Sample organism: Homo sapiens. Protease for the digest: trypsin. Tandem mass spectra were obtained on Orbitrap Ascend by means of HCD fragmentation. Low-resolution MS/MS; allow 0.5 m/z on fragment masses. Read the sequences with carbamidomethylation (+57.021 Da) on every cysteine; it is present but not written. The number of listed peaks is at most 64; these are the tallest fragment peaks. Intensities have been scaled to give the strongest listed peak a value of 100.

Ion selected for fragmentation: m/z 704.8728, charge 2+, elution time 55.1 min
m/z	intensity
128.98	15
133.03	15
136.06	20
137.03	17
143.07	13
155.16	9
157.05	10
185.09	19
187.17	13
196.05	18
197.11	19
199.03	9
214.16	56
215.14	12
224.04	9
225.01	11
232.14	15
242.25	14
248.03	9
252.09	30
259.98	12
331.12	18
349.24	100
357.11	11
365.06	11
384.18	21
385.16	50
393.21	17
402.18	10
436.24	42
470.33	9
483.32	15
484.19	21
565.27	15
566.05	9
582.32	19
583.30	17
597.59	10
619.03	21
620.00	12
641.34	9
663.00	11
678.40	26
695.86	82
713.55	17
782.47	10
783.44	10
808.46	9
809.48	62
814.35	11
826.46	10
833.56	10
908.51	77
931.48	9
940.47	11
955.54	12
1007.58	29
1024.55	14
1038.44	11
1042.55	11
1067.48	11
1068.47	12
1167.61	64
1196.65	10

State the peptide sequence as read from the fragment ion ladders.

Neutral precursor mass: 1407.731 Da, from m/z 704.8728 at charge 2+.

The y series is read from the C-terminus and starts from water plus a proton (19.018):
y(n) 155.16: +136.14 = a gap (residues unknown)
y(n) 252.09: +96.93 = P
y(n) 349.24: +97.15 = P
y(n) 436.24: +87.00 = S
y(n) 565.27: +129.03 = E
y(n) 678.40: +113.13 = L/I
y(n) 809.48: +131.08 = M
y(n) 908.51: +99.03 = V
y(n) 1007.58: +99.07 = V
y(n) 1167.61: +160.03 = C(+57.02)
From the last y ion to the whole peptide (MH+): 241.13 = tentatively K/Q + L/I, order unknown

b series, reading in from the N-terminus, initial value a proton (1.007):
b2 242.25: +241.24 = tentatively K/Q + L/I, order unknown
b3 402.18: +159.93 = C(+57.02)

Putting the steps together: <gap 241.24>CVVMLESPP<gap 136.14>. This is not a full sequence. L is written for L/I.

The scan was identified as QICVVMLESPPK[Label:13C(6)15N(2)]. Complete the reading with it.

241.24: QI, 241.143 by calculation
136.14: K[Label:13C(6)15N(2)], 136.109 by calculation
Whole peptide: calculated 1407.735 Da, measured 1407.731.

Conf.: 0.99
Assigned peaks:
mz,ion
155.16,y1
214.16,a2
242.25,b2
252.09,y2
349.24,y3
384.18,b3-18
385.16,b3-17
402.18,b3
436.24,y4
483.32,b4-18
484.19,b4-17
565.27,y5
582.32,b5-18
678.40,y6
695.86,precursor-18^2
809.48,y7
826.46,b7-18
908.51,y8
955.54,b8-18
1007.58,y9
1042.55,b9-18
1167.61,y10